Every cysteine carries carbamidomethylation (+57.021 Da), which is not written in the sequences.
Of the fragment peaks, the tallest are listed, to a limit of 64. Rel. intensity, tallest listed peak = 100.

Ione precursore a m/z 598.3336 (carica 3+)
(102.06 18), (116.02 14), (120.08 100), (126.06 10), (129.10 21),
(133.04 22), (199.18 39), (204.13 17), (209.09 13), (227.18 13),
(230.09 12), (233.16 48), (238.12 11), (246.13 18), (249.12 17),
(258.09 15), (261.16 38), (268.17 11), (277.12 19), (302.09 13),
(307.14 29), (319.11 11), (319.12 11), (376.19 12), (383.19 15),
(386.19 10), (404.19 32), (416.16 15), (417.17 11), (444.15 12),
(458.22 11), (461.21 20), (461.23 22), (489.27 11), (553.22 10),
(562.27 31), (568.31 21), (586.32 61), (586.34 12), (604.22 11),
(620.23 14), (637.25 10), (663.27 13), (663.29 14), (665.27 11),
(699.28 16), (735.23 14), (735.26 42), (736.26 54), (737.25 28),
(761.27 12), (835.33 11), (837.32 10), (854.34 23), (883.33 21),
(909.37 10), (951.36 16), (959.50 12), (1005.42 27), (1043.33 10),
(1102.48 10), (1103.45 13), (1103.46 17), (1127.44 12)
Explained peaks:
| m/z | ion |
|---|---|
| 204.13 | y_2 +GK |
| 376.19 | y_4 +GD |
| 489.27 | y_5 +L |
| 586.32 | y_6 +P |
| 959.50 | y_10 |
| 227.18 | b_2 +II |
| 129.10 | y_1-H2O |
| 568.31 | y_6-H2O |
| 199.18 | a_2 |
| 268.17 | PLG internal |
| 383.19 | PLGD internal |
| 102.06 | E immonium |
| 120.08 | F immonium |
Peptide call: IIFLFEASTGKPLGDGK [0.90]
Modifications: none; Elemental formula: C84H133N19O24; Calculated mass: 1791.9771 Da; Mass error: +1.0 ppm; Taxon: Mus musculus

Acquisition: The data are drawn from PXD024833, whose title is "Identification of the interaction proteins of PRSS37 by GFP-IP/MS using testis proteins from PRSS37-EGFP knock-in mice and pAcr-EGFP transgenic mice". The specimen is from Mus musculus. Sample conditions: material: testis; genotype: PRSS37-EGFP knock-in heterozygous; extract: anti-GFP immunoprecipitation. Proteins were digested with trypsin. The mass spectrometer used for acquisition was TripleTOF 5600.